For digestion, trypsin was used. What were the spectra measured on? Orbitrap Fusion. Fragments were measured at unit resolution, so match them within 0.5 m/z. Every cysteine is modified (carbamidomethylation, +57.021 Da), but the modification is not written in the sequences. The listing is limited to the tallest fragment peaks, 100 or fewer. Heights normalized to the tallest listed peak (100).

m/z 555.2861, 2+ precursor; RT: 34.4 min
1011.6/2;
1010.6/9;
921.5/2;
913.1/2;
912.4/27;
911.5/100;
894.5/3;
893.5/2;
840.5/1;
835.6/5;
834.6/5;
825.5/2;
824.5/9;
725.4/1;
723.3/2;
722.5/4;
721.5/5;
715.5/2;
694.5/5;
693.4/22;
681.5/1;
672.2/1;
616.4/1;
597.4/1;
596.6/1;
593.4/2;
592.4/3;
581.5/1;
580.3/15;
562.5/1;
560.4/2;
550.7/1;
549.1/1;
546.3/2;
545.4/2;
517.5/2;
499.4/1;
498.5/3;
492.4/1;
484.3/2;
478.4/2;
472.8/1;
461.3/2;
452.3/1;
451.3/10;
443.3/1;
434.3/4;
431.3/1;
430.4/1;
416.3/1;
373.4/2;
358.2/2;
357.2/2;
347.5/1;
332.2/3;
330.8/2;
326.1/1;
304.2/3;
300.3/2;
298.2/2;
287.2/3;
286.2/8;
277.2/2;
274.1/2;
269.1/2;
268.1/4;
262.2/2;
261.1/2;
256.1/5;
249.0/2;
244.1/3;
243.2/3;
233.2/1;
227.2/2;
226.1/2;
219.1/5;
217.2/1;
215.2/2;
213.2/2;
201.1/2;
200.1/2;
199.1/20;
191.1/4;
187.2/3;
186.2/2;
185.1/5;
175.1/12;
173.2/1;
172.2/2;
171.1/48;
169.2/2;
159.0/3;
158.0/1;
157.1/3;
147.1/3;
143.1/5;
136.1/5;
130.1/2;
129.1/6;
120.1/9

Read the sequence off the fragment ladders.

The precursor ion (m/z 555.2861, charge 2+) has a neutral mass of 1108.558 Da.

y series read C-terminus first; origin at water plus a proton (19.018):
y1 175.1: +156.1 = R
y2 304.2: +129.1 = E
y3 451.3: +147.1 = F
y4 580.3: +129.0 = E
y5 693.4: +113.1 = L/I
y6 824.5: +131.1 = M
y7 911.5: +87.0 = S
y8 1010.6: +99.1 = V
From the last y ion to the intact peptide (MH+): 99.0 = V

The spectrum is assigned to VVSMLEFER, calculated mass 1108.559 Da. The ladders do not distinguish L from I.

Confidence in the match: 0.99
Annotated peaks: 911.5 is y7, 171.1 is a2, 912.4 is y7 13C, 693.4 is y5, 199.1 is b2, 580.3 is y4, 175.1 is y1, 451.3 is y3, 1010.6 is y8, 824.5 is y6, 120.1 is immonium F, 694.5 is y5 13C, 268.1 is b3-H2O, 434.3 is y3-NH3, 157.1 is y1-H2O, 304.2 is y2, 825.5 is y6 13C, 1011.6 is y8 13C, 581.5 is y4 13C, 452.3 is y3 13C